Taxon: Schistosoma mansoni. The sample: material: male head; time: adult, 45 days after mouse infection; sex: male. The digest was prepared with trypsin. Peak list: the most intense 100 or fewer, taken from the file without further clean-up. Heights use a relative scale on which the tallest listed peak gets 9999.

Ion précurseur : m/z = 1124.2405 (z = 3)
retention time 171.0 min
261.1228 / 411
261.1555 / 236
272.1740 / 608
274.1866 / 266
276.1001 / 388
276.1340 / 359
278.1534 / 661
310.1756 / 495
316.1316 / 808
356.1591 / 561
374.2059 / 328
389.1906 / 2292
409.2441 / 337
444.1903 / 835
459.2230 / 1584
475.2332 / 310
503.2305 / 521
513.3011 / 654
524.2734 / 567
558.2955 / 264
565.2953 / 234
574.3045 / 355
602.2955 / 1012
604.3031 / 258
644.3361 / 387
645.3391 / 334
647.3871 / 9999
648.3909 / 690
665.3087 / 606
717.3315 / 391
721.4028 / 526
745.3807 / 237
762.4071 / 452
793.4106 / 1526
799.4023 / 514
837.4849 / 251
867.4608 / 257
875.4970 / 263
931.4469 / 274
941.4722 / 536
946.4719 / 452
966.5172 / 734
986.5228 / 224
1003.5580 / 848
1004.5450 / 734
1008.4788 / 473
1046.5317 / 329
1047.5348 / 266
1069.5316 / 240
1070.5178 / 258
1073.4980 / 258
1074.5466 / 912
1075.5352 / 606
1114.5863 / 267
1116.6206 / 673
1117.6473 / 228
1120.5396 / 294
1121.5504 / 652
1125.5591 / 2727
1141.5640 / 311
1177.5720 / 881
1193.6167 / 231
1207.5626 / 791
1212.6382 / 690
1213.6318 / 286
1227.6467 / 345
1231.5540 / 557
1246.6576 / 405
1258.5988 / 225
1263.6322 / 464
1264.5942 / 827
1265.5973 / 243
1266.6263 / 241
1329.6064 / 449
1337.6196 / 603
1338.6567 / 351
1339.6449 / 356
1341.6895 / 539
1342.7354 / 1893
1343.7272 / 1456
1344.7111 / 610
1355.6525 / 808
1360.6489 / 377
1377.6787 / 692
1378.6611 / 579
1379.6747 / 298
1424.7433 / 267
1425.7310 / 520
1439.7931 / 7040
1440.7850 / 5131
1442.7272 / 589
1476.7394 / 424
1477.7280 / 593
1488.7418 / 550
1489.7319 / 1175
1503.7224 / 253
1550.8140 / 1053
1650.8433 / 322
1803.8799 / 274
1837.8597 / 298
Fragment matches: 261.1228 is internal-PY, 274.1866 is y2, 276.1001 is internal-M[Oxidation]Q, 316.1316 is internal-M[Oxidation]PA, 374.2059 is internal-PYL, 444.1903 is internal-PAM[Oxidation]Q, 513.3011 is b5, 565.2953 is internal-PPEIQ, 647.3871 is y5, 648.3909 is y5 iso1, 745.3807 is y6-NH3, 762.4071 is y6, 793.4106 is b14^2, 837.4849 is b8, 875.4970 is y7, 966.5172 is b9, 986.5228 is y8-NH3, 1003.5580 is y8, 1116.6206 is y9, 1120.5396 is y19-H2O^2, 1212.6382 is b11, 1213.6318 is b11 iso1, 1258.5988 is y21-H2O^2, 1341.6895 is b12, 1342.7354 is y11, 1343.7272 is y11 iso1, 1424.7433 is b13-CH4SO, 1439.7931 is y12, 1440.7850 is y12 iso1, 1488.7418 is b13, 1550.8140 is y13-NH3, 1803.8799 is b16
Interpretation: KLVGDPNLEFVEM[Oxidation]PAM[Oxidation]QPPEIQIDPYLVR [secure]
Calculated monoisotopic mass: 3369.6989 Da | Precursor mass error: +0.2 ppm | Backbone bonds with an ion: 16 of 28 | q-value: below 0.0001 | Source protein: GTP-binding nuclear protein (G4V793) | Protein's organism: Schistosoma mansoni | Order not shown by the fragments: K1-D5, P6-L8, F10-V11, A15-M16, P19-E20, P25-L27, V28-R29